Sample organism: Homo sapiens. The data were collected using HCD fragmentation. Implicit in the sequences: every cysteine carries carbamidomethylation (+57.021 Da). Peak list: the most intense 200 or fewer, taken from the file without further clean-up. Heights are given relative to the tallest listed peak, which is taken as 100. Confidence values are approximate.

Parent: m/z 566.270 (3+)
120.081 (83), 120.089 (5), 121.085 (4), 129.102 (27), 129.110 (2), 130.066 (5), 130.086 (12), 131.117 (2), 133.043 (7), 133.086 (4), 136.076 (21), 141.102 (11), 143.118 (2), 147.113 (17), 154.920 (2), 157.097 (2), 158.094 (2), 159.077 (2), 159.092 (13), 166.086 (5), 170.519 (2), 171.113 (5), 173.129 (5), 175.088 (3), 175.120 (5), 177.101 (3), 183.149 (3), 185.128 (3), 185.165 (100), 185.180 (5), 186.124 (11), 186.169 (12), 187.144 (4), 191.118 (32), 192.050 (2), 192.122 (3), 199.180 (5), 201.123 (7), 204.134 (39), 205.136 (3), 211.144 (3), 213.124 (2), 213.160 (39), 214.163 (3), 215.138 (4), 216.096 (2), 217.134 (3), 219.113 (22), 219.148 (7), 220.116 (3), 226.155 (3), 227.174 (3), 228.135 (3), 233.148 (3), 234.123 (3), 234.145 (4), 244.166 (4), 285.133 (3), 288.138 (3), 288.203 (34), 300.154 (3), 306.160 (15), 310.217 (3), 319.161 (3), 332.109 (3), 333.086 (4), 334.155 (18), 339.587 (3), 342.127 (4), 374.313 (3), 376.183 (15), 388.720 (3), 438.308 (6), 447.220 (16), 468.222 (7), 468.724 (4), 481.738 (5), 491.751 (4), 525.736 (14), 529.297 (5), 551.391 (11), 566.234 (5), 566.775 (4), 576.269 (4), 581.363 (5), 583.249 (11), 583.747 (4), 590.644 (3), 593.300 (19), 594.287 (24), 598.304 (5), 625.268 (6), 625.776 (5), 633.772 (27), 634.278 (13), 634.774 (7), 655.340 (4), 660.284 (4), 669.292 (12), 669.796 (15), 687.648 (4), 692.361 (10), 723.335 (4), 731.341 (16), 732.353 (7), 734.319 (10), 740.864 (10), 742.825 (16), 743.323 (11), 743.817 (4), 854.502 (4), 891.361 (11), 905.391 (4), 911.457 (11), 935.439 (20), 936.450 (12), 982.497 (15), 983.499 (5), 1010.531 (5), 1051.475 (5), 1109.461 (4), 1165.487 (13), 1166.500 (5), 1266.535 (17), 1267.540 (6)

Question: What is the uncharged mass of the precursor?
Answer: 1695.788 Da, obtained as 3 × (m/z − 1.00728).

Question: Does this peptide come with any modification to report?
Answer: No, none to report.

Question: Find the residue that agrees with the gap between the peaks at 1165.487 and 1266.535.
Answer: Spacing 101.048 -> threonine (T), residue mass 101.048.

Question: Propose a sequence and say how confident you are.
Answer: LVFATDDGFHFAGDGK
Match confidence: confident

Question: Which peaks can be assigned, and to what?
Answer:
mz,ion
185.165,a_2
120.081,F immonium
213.160,b_2
204.134,y_2
191.118,int(FA-CO)
129.102,y_1-H2O
633.772,y_12++
594.287,y_6
219.113,int(FA)
935.439,y_9
147.113,y_1
1266.535,y_12
742.825,y_14++
731.341,y_7
447.220,y_5
669.796,y_13++ 13C
376.183,y_4
525.736,y_10++
634.278,y_12++ 13C
1165.487,y_11
936.450,y_9 13C
130.086,y_1-NH3
669.292,y_13++
186.169,a_2 13C
583.249,y_11++
743.323,y_14++ 13C
186.124,y_2-H2O
734.319,y_14-NH3++
468.222,y_9++
634.774,y_12++ 13C2
1267.540,y_12 13C
1166.500,y_11 13C
121.085,F immonium 13C
468.724,y_9++ 13C
660.284,y_13-H2O++
583.747,y_11++ 13C
285.133,int(FH)
220.116,int(FA) 13C
205.136,y_2 13C
192.122,int(FA-CO) 13C
319.161,y_3
214.163,b_2 13C
332.109,int(TDD)